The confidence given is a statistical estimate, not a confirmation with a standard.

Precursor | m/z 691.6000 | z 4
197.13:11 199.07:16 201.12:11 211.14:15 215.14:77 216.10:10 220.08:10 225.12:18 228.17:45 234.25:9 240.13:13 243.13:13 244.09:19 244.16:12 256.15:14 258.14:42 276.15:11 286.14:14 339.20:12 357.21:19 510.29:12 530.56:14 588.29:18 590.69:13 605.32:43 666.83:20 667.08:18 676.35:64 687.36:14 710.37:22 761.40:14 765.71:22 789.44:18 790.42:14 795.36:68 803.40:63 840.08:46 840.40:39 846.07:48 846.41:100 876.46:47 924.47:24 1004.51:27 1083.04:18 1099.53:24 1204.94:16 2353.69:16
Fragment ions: 846.41 [y22+++ isotope], 676.35 [y6+], 846.07 [y22+++], 876.46 [y8+], 228.17 [b2+], 605.32 [y5+], 258.14 [y2-H2O+], 1004.51 [y9+], 666.83 [y23++++], 357.21 [b3+], 1083.04 [y19++], 789.44 [y7+], 667.08 [y23++++ isotope], 588.29 [y5-NH3+], 211.14 [b2-NH3+], 339.20 [b3-H2O+], 276.15 [y2+]
Match: VKELESSEDRLDKTEQSLASELEK
ID confidence: fairly high
Alternative assignments: none in contention
Modifications: none
Monoisotopic mass: 2762.3822 Da
Intensity explained: 46%
Bond coverage: 10 of 23
Protein's organism: Homo sapiens
Precursor neutral mass: 2762.371 Da

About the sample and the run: Material from Homo sapiens was analysed. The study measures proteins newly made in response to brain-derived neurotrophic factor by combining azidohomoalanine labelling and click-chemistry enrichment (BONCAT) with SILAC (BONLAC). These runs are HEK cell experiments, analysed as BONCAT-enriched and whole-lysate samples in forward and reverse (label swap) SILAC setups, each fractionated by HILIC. Proteins were digested with trypsin. Fragmentation method: HCD.